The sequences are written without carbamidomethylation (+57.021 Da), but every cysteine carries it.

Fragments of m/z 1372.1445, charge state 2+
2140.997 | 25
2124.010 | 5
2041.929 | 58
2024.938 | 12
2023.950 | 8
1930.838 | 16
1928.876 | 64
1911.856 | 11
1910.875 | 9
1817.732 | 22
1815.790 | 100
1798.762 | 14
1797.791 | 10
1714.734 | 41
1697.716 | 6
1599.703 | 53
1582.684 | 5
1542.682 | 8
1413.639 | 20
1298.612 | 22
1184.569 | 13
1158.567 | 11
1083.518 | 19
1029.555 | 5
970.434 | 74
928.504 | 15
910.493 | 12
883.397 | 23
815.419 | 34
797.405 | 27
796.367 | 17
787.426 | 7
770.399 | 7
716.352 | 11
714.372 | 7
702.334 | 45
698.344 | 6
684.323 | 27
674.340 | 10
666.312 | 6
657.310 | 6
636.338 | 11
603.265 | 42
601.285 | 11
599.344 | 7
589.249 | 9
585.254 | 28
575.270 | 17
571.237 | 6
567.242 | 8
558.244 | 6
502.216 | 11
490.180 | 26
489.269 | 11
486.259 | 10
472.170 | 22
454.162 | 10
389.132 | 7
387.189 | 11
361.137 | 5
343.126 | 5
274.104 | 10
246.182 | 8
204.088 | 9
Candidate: TDGSEIVLLTDGEDNTISSCFNEVK
Probability: 0.99
Mods: only the fixed ones; Precursor mass error: +7.4 ppm; Explained intensity: 75%; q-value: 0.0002; Precursor neutral mass: 2742.274 Da
What each peak is:
2140.997 | 25 unknown
2124.010 | 5 unknown
2041.929 | 58 unknown
2024.938 | 12 y18-NH3+
2023.950 | 8 y18-H2O+
1930.838 | 16 unknown
1928.876 | 64 y17+
1911.856 | 11 unknown
1910.875 | 9 unknown
1817.732 | 22 unknown
1815.790 | 100 y16+
1798.762 | 14 y16-NH3+
1797.791 | 10 unknown
1714.734 | 41 y15+
1697.716 | 6 y15-NH3+
1599.703 | 53 y14+
1582.684 | 5 y14-NH3+
1542.682 | 8 y13+
1413.639 | 20 y12+
1298.612 | 22 y11+
1184.569 | 13 y10+
1158.567 | 11 unknown
1083.518 | 19 y9+
1029.555 | 5 b10+
970.434 | 74 y8+
928.504 | 15 b9+
910.493 | 12 b9-H2O+
883.397 | 23 y7+
815.419 | 34 b8+
797.405 | 27 b8-H2O+
796.367 | 17 y6+
787.426 | 7 a8+
770.399 | 7 unknown
716.352 | 11 unknown
714.372 | 7 unknown
702.334 | 45 b7+
698.344 | 6 unknown
684.323 | 27 b7-H2O+
674.340 | 10 a7+
666.312 | 6 unknown
657.310 | 6 unknown
636.338 | 11 y5+
603.265 | 42 b6+
601.285 | 11 unknown
599.344 | 7 unknown
589.249 | 9 unknown
585.254 | 28 b6-H2O+
575.270 | 17 a6+
571.237 | 6 unknown
567.242 | 8 unknown
558.244 | 6 unknown
502.216 | 11 unknown
490.180 | 26 b5+
489.269 | 11 y4+
486.259 | 10 unknown
472.170 | 22 b5-H2O+
454.162 | 10 unknown
389.132 | 7 internal DGSE
387.189 | 11 internal GSEI
361.137 | 5 b4+
343.126 | 5 b4-H2O+
274.104 | 10 b3+
246.182 | 8 y2+
204.088 | 9 unknown

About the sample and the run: Sample origin: Equus caballus. Experimental condition: material: airway mucus from bronchoalveolar lavage fluid; extract: Alcian Blue precipitated mucus pellet, FASP tryptic digest. Digestion: trypsin. Instrument used: Q Exactive HF. Fragmentation used: HCD.